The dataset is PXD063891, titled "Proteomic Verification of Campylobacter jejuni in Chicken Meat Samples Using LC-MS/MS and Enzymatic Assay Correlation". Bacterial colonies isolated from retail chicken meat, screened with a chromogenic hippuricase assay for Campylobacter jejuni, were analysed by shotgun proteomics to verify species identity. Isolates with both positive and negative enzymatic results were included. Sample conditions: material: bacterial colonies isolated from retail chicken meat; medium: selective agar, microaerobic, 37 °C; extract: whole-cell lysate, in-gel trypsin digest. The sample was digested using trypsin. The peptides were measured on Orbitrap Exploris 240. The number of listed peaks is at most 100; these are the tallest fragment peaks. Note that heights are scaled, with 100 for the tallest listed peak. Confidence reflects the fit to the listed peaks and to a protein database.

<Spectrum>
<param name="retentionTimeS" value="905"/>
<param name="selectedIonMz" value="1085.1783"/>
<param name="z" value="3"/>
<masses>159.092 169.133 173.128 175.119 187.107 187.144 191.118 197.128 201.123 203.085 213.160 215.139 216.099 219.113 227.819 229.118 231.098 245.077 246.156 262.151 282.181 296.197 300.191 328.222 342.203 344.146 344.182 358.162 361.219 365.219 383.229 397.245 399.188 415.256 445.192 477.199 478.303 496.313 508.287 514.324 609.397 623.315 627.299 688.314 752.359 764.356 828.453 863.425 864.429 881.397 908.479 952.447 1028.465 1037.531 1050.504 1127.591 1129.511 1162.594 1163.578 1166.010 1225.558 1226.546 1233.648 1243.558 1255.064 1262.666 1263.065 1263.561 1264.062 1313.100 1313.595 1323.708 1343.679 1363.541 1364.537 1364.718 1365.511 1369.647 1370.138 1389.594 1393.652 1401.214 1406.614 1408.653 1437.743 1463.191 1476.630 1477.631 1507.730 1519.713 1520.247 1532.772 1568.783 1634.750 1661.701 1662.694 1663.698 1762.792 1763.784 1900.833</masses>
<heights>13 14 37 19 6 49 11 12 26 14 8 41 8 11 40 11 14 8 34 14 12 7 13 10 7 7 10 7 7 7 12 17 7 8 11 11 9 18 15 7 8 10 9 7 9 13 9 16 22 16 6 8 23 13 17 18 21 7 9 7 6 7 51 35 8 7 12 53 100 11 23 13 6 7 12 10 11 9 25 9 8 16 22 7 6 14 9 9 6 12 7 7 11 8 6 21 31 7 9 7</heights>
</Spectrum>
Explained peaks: 175.119 = y1, 262.151 = y2, 361.219 = y3, 508.287 = y4, 623.315 = y5, 752.359 = y6, 881.397 = y7, 1028.465 = y8, 1129.511 = y9, 1243.558 = y10, 1406.614 = y11, 1519.713 = y12, 1634.750 = y13, 219.113 = b2, 477.199 = b4, 1393.652 = b13, 1225.558 = y10-H2O, 1226.546 = y10-NH3, 1389.594 = y11-NH3, 688.314 = b13-H2O 2+, 191.118 = a2
Ranked matches:
- AFEEMAEVKGATELLDLYNTFEEDFVSR, 99%
Molecular formula: C145H217N33O50S
Calculated mass: 3252.5173 Da
Mass error: -1.3 ppm
Share of listed intensity explained: 19%
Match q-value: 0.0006